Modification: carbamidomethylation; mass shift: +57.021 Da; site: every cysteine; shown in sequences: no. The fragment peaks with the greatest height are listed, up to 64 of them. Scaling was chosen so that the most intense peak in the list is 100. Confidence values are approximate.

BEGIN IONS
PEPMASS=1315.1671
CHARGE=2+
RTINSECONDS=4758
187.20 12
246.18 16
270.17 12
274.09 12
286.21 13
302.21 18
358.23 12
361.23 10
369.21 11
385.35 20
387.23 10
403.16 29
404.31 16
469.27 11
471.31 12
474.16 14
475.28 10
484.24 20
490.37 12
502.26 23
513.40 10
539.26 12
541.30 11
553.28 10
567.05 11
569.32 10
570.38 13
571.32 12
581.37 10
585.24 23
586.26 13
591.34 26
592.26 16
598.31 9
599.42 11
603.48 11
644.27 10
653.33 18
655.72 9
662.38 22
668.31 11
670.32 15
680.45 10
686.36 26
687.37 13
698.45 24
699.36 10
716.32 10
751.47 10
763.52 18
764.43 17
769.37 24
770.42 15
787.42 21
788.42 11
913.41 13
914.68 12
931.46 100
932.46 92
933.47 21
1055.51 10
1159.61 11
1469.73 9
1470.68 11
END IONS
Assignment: TN(deam)GEVTLAGGATSPLTGGLPATATEDVK
Reliability: fairly high
Modified residues: deamidation on N2
Molecular formula: C111H185N29O44
Mass error: +2.5 ppm
Share of listed intensity explained: 40%
Neutral mass: 2628.320 Da
Order taken from the database: T1-G3, T6-L7, G9-S13, P14-L19, P20-A21, D26-K28
Labelled peaks: [(246.18, "y2 or a3"), (274.09, "b3"), (361.23, "y3"), (403.16, "b4"), (474.16, "a5"), (484.24, "b5-H2O"), (490.37, "y4"), (502.26, "b5"), (585.24, "b6-H2O"), (591.34, "y5"), (662.38, "y6"), (698.45, "b7-H2O"), (716.32, "b7"), (763.52, "y7"), (769.37, "b8-H2O"), (787.42, "b8"), (788.42, "b8 M+1"), (931.46, "y9"), (1055.51, "b12-H2O"), (1469.73, "y15")]

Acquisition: The sample originates from Salmonella phage SPN3US. Proteins were subjected to digestion with trypsin. Instrument: Orbitrap Fusion Lumos. Fragment tolerance: 0.5 m/z.